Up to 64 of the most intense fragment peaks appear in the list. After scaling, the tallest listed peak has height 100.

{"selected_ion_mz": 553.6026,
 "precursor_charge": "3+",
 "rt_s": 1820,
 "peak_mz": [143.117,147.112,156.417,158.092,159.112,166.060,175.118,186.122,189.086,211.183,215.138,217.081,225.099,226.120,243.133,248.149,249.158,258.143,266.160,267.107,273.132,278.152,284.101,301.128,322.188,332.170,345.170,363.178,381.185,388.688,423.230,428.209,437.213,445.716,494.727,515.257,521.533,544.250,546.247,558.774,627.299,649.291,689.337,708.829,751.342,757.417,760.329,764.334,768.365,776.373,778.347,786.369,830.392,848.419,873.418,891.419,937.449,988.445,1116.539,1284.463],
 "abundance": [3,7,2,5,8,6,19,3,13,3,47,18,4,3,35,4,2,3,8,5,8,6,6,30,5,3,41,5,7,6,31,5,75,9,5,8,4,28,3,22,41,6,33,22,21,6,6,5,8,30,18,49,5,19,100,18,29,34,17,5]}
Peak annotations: 175.118 is y1 +R; 322.188 is y2 +F; 423.230 is y3 +T; 689.337 is y5 +HE; 345.170 is y5^2+; 776.373 is y6 +S; 388.688 is y6^2+; 873.418 is y7 +P; 437.213 is y7^2+; 988.445 is y8 +D; 494.727 is y8^2+; 1116.539 is y9 +K; 558.774 is y9^2+; 627.299 is y10^2+ +H; 708.829 is y11^2+ +Y; 243.133 is b2 +LE; 786.369 is b6; 158.092 is y1-NH3; 428.209 is y7-H2O^2+; 768.365 is b6-H2O; 215.138 is a2; 225.099 is SH internal; 266.160 is HK internal; 267.107 is HE internal; 273.132 is YH-CO internal; 301.128 is YH internal; 381.185 is HKD internal; 544.250 is YHKD internal
Putative IDs:
* LEYHKDPSHETFR, probability 99%
Modified residues: none
Elemental formula: C74H107N21O23
Calculated monoisotopic mass: 1657.7849 Da
Error: +0.7 ppm
Bonds covered: 10 of 12
Observed mass: 1657.786 Da

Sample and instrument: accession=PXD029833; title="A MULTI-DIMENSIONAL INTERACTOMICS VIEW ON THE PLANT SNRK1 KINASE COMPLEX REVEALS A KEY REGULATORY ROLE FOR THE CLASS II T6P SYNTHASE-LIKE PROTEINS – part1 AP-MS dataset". Biological source: Arabidopsis thaliana. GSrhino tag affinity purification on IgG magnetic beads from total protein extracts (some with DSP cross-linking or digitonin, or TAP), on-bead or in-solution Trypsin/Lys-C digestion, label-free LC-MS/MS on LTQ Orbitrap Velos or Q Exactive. The enzyme used for digestion was trypsin.